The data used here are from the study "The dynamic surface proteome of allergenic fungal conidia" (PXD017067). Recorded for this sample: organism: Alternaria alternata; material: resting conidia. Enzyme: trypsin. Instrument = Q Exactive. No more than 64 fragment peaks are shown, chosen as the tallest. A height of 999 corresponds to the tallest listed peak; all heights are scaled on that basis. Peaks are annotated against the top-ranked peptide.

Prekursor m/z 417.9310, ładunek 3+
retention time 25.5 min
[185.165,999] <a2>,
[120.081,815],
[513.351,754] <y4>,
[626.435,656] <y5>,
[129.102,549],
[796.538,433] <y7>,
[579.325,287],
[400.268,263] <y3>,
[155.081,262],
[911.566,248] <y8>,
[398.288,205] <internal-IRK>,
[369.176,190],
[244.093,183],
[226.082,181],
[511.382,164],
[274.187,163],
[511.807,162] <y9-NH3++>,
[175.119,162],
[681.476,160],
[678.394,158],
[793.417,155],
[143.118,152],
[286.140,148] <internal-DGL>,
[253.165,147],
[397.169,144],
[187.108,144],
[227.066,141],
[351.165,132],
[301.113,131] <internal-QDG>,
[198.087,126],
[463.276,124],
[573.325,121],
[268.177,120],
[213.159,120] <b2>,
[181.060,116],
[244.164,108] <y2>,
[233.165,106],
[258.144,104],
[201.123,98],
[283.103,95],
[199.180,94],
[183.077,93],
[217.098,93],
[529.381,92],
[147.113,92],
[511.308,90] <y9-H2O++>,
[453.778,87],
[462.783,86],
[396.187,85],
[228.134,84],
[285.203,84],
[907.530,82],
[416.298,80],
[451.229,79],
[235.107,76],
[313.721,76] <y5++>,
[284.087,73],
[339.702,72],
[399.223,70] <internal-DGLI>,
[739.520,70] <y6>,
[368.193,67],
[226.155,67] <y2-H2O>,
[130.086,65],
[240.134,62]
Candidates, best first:
* LVQDGLIIRKP [0.99]
Monoisotopic mass: 1250.7711 Da | Intensity explained: 40% | Bond coverage: 8 of 10 | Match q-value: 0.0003 | Precursor neutral mass: 1250.771 Da | Residues whose order the peaks leave open: L1-V2, K10-P11